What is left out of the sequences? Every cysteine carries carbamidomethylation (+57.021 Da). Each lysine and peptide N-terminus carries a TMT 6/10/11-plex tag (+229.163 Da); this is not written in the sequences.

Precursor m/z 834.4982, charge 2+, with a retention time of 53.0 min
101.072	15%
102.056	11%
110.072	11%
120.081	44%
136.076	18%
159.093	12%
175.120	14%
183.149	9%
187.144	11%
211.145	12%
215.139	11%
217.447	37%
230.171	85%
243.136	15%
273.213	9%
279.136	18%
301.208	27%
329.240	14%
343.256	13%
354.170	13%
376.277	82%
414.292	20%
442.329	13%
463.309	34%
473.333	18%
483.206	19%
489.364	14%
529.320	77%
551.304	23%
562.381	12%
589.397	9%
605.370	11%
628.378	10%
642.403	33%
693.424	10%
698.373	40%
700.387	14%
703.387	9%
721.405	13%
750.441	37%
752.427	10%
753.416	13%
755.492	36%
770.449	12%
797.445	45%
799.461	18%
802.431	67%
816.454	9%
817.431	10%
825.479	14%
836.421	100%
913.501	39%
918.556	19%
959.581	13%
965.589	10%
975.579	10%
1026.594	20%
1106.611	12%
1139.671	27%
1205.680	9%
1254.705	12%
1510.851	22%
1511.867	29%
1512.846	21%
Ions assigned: 376.277 -> y1 | 463.309 -> y2 | 562.381 -> y3 | 693.424 -> y4 | 750.441 -> y5 | 913.501 -> y6 | 1026.594 -> y7 | 1139.671 -> y8 | 1254.705 -> y9 | 301.208 -> b1 | 414.292 -> b2 | 529.320 -> b3 | 642.403 -> b4 | 755.492 -> b5 | 918.556 -> b6 | 975.579 -> b7 | 1106.611 -> b8 | 1205.680 -> b9 | 273.213 -> a1 | 825.479 -> prec-H2O++ | 136.076 -> imm. Y | 230.171 -> whole tag
Best candidate: ALDLLYGMVSK (prob. 0.99)
Formula: C71[13C]8H132N14[15N]2O20S; Monoisotopic mass: 1666.9734 Da; Matched intensity: 43%; Backbone bonds with an ion: 10 of 10; Source protein: AP-3 complex subunit delta-1 (Ap3d1, F7F0K5); Protein positions: 360-370; Organism: Rattus norvegicus; Neutral mass: 1666.982 Da; Order not shown by the fragments: none

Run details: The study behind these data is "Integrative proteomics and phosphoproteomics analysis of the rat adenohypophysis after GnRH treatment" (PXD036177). Sample from Rattus norvegicus. Experimental condition: material: adenohypophysis; multiplexed conditions: negative control and GnRH (gonadorelin) treated. Cleavage enzyme: trypsin. Spectra from Q Exactive HF, fragmentation method HCD.